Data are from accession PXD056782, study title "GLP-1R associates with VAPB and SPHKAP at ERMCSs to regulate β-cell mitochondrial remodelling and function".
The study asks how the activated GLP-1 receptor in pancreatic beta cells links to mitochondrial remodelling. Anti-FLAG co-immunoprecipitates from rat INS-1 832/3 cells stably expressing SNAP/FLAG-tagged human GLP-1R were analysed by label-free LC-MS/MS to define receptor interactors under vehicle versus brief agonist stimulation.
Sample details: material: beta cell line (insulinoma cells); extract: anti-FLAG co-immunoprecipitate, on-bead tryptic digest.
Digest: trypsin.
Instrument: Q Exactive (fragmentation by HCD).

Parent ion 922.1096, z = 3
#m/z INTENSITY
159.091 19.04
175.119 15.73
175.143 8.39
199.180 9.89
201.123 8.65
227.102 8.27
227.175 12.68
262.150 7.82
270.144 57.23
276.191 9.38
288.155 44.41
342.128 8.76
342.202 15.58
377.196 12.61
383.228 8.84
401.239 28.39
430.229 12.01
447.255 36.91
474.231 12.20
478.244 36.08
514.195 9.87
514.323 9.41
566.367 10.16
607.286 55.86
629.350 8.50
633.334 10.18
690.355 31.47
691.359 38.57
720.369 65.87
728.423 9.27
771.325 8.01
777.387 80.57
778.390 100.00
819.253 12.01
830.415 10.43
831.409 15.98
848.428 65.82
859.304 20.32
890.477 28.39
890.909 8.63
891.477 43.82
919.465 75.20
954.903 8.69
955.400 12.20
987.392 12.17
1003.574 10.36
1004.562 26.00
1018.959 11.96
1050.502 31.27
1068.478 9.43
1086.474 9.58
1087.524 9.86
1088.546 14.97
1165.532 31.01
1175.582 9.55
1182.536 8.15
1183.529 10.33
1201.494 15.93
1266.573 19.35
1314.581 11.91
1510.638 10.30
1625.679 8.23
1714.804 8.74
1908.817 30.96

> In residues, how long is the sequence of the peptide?
A total of 24 residues.

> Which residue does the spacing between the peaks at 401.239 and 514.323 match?
A gap of 113.084 fits leucine or isoleucine (L/I), residue mass 113.084.

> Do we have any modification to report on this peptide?
None to report.

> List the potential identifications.
SSILLDVKPWDDETDMAQLETCVR
Posterior probability: 99%

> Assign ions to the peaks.
159.091	W immonium
175.119	y1
199.180	internal IL-CO
201.123	internal SI
227.175	internal IL
270.144	b3-H2O
288.155	b3
342.202	internal LLD
377.196	y3
383.228	b4-H2O
401.239	b4
478.244	y4
514.195	internal PWDD
514.323	b5
607.286	y5
629.350	b6
720.369	y6
728.423	b7
830.415	y7-H2O
831.409	y7-NH3
848.428	y7
919.465	y8
954.903	y16^2+
955.400	y16^2+ iso1
1018.959	y17^2+
1050.502	y9
1165.532	y10
1182.536	y20^2+
1266.573	y11
1510.638	y13
1625.679	y14
1714.804	b15
1908.817	y16

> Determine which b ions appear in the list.
b3, b4, b5, b6, b7 and b15.

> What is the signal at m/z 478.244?
m/z 478.244 is identified as y4, representing the last 4 residues (TCVR), charge 1+.

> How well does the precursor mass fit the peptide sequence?
Calculated m/z 922.1105 implies an error of -0.9 ppm.

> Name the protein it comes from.
Elongation factor 1-delta (Eef1d, Q68FR9), residues 196 to 219; the same sequence is also encoded elsewhere (other genes: 1).